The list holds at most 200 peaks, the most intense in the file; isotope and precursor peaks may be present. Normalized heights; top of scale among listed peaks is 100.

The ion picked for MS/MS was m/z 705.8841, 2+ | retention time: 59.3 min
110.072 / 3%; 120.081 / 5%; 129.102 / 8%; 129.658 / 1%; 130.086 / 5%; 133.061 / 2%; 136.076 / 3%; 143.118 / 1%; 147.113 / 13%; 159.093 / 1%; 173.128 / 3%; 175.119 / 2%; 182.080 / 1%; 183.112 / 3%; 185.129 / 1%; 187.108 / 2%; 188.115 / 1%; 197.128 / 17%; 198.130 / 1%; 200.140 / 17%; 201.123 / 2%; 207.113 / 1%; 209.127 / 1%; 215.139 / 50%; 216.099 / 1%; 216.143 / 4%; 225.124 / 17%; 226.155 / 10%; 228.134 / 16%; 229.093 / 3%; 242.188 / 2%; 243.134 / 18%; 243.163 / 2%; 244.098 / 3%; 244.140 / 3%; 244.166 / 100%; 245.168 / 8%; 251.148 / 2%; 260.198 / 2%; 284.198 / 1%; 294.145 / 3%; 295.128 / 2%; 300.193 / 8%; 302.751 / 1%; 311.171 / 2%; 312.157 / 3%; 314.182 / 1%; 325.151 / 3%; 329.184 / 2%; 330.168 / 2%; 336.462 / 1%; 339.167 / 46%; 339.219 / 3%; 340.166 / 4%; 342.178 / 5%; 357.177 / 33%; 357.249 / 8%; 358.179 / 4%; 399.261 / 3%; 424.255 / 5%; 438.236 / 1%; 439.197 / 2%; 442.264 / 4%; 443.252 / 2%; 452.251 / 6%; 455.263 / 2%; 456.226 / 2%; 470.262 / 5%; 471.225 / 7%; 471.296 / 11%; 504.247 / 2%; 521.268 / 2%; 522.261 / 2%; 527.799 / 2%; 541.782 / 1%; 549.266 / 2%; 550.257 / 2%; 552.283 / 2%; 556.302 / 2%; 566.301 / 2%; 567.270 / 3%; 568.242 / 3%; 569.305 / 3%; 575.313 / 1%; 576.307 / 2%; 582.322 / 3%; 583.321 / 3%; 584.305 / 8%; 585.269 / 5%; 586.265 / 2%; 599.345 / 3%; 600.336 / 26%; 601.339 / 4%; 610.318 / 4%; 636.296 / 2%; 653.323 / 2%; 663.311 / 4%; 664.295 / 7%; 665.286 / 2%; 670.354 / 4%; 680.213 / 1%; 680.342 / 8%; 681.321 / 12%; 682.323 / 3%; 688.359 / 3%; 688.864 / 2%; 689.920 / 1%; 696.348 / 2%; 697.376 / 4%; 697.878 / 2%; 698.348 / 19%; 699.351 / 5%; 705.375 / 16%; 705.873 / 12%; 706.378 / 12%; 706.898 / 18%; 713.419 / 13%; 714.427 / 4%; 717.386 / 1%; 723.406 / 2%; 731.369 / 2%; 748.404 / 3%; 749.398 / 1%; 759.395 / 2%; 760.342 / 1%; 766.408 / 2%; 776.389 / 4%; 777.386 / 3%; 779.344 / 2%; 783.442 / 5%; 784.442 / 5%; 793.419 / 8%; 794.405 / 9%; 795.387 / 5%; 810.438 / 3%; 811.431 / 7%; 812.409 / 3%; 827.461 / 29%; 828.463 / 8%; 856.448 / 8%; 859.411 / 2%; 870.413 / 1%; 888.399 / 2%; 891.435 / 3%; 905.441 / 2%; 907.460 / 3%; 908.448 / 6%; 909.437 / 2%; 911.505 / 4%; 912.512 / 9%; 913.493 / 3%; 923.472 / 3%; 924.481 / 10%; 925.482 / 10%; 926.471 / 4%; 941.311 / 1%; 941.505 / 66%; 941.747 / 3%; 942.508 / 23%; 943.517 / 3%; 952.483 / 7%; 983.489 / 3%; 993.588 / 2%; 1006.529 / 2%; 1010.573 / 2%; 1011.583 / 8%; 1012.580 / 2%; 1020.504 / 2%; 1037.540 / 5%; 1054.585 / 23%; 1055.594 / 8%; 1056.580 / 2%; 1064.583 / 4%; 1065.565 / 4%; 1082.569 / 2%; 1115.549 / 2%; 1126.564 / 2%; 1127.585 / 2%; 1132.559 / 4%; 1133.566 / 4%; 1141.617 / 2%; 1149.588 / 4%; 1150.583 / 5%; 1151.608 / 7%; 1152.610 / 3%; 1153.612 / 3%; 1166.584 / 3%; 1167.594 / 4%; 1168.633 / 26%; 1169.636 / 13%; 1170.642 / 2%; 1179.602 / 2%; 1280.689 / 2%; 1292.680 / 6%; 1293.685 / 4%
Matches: {"ELNLNNIENIPK": 0.99}
Modifications: none; Precursor mass error: +1.6 ppm
Marked peaks: [(129.102, "y_1-H2O"), (130.086, "y_1-NH3"), (147.113, "y_1"), (200.140, "int(LN-CO)"), (215.139, "a_2"), (216.143, "a_2 13C"), (225.124, "b_2-H2O"), (226.155, "y_2-H2O"), (228.134, "int(LN)"), (229.093, "int(NN)"), (243.134, "b_2"), (244.140, "b_2 13C"), (244.166, "y_2"), (245.168, "y_2 13C"), (329.184, "a_3"), (339.167, "b_3-H2O"), (342.178, "int(NLN)"), (357.177, "b_3"), (357.249, "y_3"), (358.179, "b_3 13C"), (442.264, "a_4"), (452.251, "b_4-H2O"), (455.263, "int(LNLN)"), (470.262, "b_4"), (471.296, "y_4"), (527.799, "y_9++"), (576.307, "y_10-NH3++"), (582.322, "y_5-H2O"), (584.305, "b_5"), (600.336, "y_5"), (601.339, "y_5 13C"), (670.354, "a_6"), (680.342, "b_6-H2O"), (681.321, "b_6-NH3"), (682.323, "b_6-NH3 13C"), (697.376, "parent-NH3++"), (697.878, "parent-NH3++ 13C"), (698.348, "b_6"), (699.351, "b_6 13C"), (713.419, "y_6"), (714.427, "y_6 13C"), (783.442, "a_7"), (784.442, "a_7 13C"), (793.419, "b_7-H2O"), (794.405, "b_7-NH3"), (810.438, "y_7-NH3"), (811.431, "b_7"), (827.461, "y_7"), (828.463, "y_7 13C"), (924.481, "y_8-NH3"), (925.482, "y_8-NH3 13C"), (941.505, "y_8"), (942.508, "y_8 13C"), (943.517, "y_8 13C2"), (1054.585, "y_9"), (1055.594, "y_9 13C"), (1149.588, "b_10-H2O"), (1150.583, "b_10-NH3"), (1151.608, "y_10-NH3"), (1152.610, "y_10-NH3 13C"), (1153.612, "y_10-NH3 13C2"), (1167.594, "b_10"), (1168.633, "y_10"), (1169.636, "y_10 13C"), (1170.642, "y_10 13C2")]
Further peaks fit a co-eluting peptide: TVELLPDGAANLAK (2+, m/z 706.40): b_2 201.123, b_3 330.168, b_4 443.252, y_8 759.395, y_9 856.448

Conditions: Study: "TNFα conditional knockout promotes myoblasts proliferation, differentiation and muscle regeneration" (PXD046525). In terms of species, the sample is from Mus musculus. Sample details: material: primary myoblasts; genotype: floxed control (Tnf flox); time: 2 days differentiation; extract: nuclear protein fraction. Digestion: trypsin. MS instrument: Orbitrap Exploris 480 | fragmentation: HCD.